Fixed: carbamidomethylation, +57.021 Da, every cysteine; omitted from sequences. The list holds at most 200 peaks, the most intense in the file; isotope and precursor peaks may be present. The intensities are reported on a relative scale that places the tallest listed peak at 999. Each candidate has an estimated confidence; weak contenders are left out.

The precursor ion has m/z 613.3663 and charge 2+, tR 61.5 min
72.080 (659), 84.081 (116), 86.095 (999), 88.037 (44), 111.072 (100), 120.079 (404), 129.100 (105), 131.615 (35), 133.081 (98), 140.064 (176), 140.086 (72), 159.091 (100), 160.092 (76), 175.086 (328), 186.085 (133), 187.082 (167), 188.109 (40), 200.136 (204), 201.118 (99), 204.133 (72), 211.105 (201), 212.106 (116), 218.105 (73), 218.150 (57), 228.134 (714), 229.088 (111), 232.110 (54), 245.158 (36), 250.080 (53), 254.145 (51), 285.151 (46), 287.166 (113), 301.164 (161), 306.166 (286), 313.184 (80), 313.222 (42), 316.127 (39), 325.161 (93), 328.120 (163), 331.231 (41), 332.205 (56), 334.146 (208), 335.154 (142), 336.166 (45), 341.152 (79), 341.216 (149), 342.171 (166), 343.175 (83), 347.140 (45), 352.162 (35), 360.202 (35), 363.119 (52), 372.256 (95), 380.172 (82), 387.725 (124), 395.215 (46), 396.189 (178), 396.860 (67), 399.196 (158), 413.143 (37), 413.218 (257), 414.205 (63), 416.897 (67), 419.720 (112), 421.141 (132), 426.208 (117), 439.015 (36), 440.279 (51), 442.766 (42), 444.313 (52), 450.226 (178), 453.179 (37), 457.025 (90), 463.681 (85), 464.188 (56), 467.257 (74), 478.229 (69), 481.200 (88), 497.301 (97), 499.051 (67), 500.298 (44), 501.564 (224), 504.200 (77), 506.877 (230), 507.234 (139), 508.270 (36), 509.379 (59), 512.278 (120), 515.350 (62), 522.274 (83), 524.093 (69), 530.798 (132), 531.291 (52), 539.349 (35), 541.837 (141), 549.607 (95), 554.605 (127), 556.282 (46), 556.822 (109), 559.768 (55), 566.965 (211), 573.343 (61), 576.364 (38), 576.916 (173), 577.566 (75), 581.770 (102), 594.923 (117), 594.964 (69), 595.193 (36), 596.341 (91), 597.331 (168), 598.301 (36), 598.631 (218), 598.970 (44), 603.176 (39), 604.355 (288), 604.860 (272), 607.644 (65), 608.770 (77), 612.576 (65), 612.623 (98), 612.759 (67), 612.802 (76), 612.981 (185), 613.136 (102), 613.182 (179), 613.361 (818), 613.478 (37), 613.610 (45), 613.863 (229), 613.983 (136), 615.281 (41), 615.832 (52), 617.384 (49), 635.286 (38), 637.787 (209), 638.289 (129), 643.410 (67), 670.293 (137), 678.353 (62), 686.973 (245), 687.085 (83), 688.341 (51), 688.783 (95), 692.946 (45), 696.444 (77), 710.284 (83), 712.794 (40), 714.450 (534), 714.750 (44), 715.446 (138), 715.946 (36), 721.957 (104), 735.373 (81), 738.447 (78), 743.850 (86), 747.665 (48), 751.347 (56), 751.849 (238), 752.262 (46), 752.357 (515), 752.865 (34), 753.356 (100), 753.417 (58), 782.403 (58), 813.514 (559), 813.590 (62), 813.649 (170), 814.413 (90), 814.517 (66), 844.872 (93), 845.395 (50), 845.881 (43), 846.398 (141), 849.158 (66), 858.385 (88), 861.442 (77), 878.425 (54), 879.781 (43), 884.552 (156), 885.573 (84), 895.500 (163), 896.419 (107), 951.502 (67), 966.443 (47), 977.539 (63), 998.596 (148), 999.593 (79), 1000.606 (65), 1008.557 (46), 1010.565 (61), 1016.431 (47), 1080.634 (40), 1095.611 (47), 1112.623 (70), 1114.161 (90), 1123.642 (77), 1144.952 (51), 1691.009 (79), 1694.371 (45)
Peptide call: INNAVAQALLAK
Certainty: almost certain, 99%
Not ruled out: n/a
Modifications: none | Elemental formula: C54H96N16O16 | Precursor error: -0.8 ppm | Explained intensity: 34% | Backbone bonds with an ion: 10 of 11 | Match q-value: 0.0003 | Source protein: Tryptophan synthase (L484_017799, W9RBZ6) | Position in protein: 166-177 | Measured neutral mass: 1224.718 Da
Matched peaks: 72.080 imm(V), 84.081 imm(K-NH3), 86.095 imm(L/I), 200.136 a2, 211.105 b2-NH3, 218.150 y2, 228.134 b2, 313.184 internal QAL, 313.222 y3-H2O, 331.231 y3, 342.171 b3, 343.175 b3 M+1, 396.189 b4-NH3, 399.196 internal NNAV, 413.218 b4, 444.313 y4, 512.278 b5, 515.350 y5, 556.822 y11^2, 604.355 prec-H2O^2, 604.860 prec-H2O^2 M+1, 613.361 prec^2, 613.863 prec^2 M+1, 643.410 y6, 714.450 y7, 715.446 y7 M+1, 782.403 b8, 813.514 y8, 884.552 y9, 895.500 b9, 998.596 y10, 999.593 y10 M+1, 1095.611 y11-NH3, 1112.623 y11

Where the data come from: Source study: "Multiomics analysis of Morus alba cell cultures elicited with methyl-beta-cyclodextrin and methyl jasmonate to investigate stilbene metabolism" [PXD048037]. The sample comes from Morus alba. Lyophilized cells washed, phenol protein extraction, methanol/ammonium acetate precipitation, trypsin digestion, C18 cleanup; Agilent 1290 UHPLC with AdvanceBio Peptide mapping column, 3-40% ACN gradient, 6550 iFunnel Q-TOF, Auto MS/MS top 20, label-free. The sample: material: suspension culture cells; extract: total protein, phenol extraction, tryptic digest. Protease: trypsin. The instrument was 6550 iFunnel Q-TOF LC/MS, and the fragmentation method was CID.